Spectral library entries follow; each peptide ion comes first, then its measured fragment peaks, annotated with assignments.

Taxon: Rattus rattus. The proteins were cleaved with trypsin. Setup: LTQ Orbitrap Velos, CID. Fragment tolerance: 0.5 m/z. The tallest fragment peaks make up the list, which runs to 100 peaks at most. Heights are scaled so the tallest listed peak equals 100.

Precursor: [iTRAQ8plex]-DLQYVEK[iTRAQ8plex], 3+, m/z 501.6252
201.21 3
219.36 2
229.23 2
235.22 3
258.31 2
263.26 2
267.01 1
281.87 4
290.93 5 y2++
305.36 2
331.36 5
340.37 7 y3++
341.06 3
388.41 2
392.27 3 a1
399.03 1
403.98 1
412.97 54 b4++
420.39 6 b1
421.97 16 y4++
448.56 8
450.24 2
451.44 43 y1
452.46 5 y1 isotope
453.68 1
462.48 65 b5++
463.40 2
476.70 2
526.72 8 b6++
527.38 4
533.39 6 b2
534.38 1 b2 isotope
550.42 2
562.41 9 y2-H2O
563.45 1 y2-H2O isotope
579.69 7
580.43 100 y2
581.41 17 y2 isotope
599.83 4
600.45 2
621.45 3
633.55 1
641.02 2
642.15 4
643.12 7
660.48 2
661.48 43 b3
662.47 7
679.54 17 y3
680.51 4 y3 isotope
807.52 1
823.57 2
824.56 46 b4
825.54 13 b4 isotope
842.65 6 y4
843.64 2 y4 isotope
923.61 7 b5
924.61 2 b5 isotope
Confidence in the match: confident

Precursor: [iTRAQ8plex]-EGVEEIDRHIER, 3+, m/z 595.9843
175.17 32 y1
201.18 35
203.22 11
205.30 12
219.24 15
235.30 12
277.76 13 y4++
304.26 16 y2
305.37 14
347.40 17
355.96 96 y5++
388.42 24
404.31 11
417.45 19 y3
433.40 10
434.37 58 b1
451.43 55
452.66 25
462.41 17
467.39 24
469.99 46 y7++
490.66 49
491.34 61 b2
498.67 19
508.34 12
525.75 25
534.46 61 y8++
535.40 11
536.38 30
537.51 19
538.39 14
544.44 13
545.63 13
546.50 16
547.40 37
554.36 86 y4
555.41 25 y4 isotope
559.30 23
560.44 21
561.35 19
562.40 65 a3
563.52 18
564.48 13
568.34 10
617.48 11
651.51 18
652.50 11
660.65 14
668.58 14
677.02 100 y11++
678.36 33
685.56 33 b9++
693.50 21
694.48 24
710.56 20 y5
719.48 69 b4
720.63 14 b4 isotope
728.35 11
732.57 48
733.62 19
737.30 11
741.31 71
742.05 76 b10++
764.55 21
765.51 22
766.54 12
775.64 34
776.77 14
781.63 10
782.73 19
783.63 22
784.69 23
785.80 12
791.56 20
792.75 14
803.64 15
806.76 100 b11++
807.62 24
808.55 14
811.67 21
812.71 21
813.67 28
814.86 17
815.72 12
820.67 34
821.67 43
822.65 31
823.68 13
830.55 13
847.60 13
848.59 54 b5
875.57 12
887.60 30
904.68 12
980.53 17
1076.60 39 b7
1077.61 23 b7 isotope
1093.69 14
1178.68 12
1307.61 10
Confidence in the match: confident